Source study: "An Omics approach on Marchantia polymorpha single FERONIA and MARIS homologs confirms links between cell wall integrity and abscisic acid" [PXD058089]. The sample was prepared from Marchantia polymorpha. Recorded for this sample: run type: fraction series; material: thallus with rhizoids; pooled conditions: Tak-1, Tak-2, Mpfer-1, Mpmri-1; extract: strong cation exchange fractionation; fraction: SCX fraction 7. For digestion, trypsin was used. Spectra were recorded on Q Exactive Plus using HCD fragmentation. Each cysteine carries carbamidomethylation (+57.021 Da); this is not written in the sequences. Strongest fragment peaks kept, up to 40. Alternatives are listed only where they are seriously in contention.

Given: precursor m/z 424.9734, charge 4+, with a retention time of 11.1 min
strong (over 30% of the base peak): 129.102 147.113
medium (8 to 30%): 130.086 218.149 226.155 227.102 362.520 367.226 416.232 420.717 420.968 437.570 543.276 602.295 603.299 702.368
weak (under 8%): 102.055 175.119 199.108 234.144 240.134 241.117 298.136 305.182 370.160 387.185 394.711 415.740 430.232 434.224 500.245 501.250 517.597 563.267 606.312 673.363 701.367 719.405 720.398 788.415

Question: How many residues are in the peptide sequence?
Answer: Length: 15 residues.

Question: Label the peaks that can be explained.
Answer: [(129.10, "y1-18"), (147.11, "y1"), (543.28, "y10^2"), (130.09, "y1-17"), (226.16, "int. PK"), (420.72, "precursor-17^4"), (420.97, "precursor-17^4+i"), (362.52, "y10^3"), (437.57, "y12^3"), (227.10, "int. EP"), (370.16, "b3-17"), (563.27, "y5"), (234.14, "y2"), (394.71, "y7^2"), (387.19, "b3"), (788.42, "y7"), (102.06, "imm. E"), (240.13, "b2-18"), (199.11, "int. EP-28"), (517.60, "b14^3"), (430.23, "y8^2"), (305.18, "y3"), (241.12, "b2-17"), (434.22, "y4")]

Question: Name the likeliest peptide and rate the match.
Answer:
1. KEEPKPEAPKEEASK	99%

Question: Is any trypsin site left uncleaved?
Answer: 2 skipped, after K1 and K10.